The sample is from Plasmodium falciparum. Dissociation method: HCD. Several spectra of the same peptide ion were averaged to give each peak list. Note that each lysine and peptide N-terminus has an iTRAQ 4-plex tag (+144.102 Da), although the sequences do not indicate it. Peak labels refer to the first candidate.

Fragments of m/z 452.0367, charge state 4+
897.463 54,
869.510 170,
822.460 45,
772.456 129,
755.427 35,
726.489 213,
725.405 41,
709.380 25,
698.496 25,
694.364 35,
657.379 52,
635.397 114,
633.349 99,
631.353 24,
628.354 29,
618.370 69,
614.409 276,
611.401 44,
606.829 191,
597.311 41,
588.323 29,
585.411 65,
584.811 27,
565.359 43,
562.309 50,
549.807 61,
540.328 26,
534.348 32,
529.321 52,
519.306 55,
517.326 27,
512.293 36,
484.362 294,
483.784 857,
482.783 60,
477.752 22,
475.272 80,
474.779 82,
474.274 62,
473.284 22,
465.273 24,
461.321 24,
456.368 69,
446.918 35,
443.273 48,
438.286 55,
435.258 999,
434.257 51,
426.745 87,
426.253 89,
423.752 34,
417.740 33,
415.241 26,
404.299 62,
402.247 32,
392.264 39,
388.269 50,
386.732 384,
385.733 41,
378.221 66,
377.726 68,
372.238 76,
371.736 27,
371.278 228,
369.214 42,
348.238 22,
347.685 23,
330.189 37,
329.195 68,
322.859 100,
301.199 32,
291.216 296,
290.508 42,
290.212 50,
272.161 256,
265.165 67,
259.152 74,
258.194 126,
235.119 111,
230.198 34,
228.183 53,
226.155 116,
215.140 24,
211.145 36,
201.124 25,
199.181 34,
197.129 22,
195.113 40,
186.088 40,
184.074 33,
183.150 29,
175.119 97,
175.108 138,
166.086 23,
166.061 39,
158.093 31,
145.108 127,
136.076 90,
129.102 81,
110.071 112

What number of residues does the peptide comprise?
Its length is 13 residues.

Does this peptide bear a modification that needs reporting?
No, nothing to report.

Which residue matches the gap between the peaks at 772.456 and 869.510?
The spacing comes out at 97.054. That corresponds to proline (P), residue mass 97.053.

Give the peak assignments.
y6^2 = 435.258, y7^2 = 483.784, y5^2 = 386.732, y1 = 291.216, b3 = 484.362, b2 = 371.278, b5 = 726.489, y6 = 869.510, y5 = 772.456, intact tag = 145.108, b1 = 258.194, y4 = 635.397, H immonium = 110.071, internal PH = 235.119, y7^3 = 322.859, y6-H2O^2 = 426.253, y6-NH3^2 = 426.745, y7-H2O^2 = 474.779, y7-NH3^2 = 475.272, a3 = 456.368, y4-NH3 = 618.370, y5-H2O^2 = 377.726, y5-NH3^2 = 378.221, y6^3 = 290.508, internal PP = 195.113, internal IP = 211.145, y5-NH3 = 755.427, a1 = 230.198, y3 = 534.348, internal IP-CO = 183.150, y3-NH3 = 517.326, y8^2 = 540.328, a5 = 698.496

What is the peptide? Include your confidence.
LLLEIIPPHTSRK [99%]

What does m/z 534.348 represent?
The signal at m/z 534.348 corresponds to y3, namely the last 3 residues (SRK), charge 1+.